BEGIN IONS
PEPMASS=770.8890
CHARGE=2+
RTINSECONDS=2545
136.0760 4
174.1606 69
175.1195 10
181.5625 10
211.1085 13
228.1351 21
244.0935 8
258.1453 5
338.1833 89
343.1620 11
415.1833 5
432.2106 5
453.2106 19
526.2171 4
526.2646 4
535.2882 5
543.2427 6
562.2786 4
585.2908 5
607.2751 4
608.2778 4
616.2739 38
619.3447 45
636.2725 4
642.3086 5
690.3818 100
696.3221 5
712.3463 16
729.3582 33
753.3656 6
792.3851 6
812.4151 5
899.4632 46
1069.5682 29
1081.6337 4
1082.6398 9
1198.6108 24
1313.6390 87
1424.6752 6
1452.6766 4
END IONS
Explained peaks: 136.0760: imm Y; 175.1195: y1; 211.1085: b2-17; 228.1351: b2; 244.0935: internal-QD; 338.1833: y2; 343.1620: b3; 415.1833: internal-DEK[Acetyl]; 453.2106: y3; 535.2882: y7(2+); 543.2427: internal-QDEK[Acetyl]; 585.2908: internal-DEK[Acetyl]K[Acetyl]; 616.2739: y4; 642.3086: b5; 712.3463: y10-18(2+); 729.3582: y5; 812.4151: b6; 899.4632: y6; 1069.5682: y7; 1198.6108: y8; 1313.6390: y9; 1424.6752: y10-17
Best hit: VQDEK[Acetyl]K[Acetyl]IYDYR (0.90)
Modified residues: acetylation on K5 and acetylation on K6
Molecular formula: C69H105N17O23
Monoisotopic mass: 1539.7569 Da
Intensity explained: 62%
Bonds covered: 9 of 10
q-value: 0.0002
Source protein: Geranylgeranyl transferase type-2 subunit alpha (BET4, Q00618)
Location: 19-29
Observed mass: 1539.763 Da
Order taken from the database: V1-Q2

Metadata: organism=Saccharomyces cerevisiae. Conditions of this sample: material: cells; medium: medium lacking leucine and uracil. Digestion protease: trypsin. Recorded with HCD fragmentation (instrument: Orbitrap Eclipse).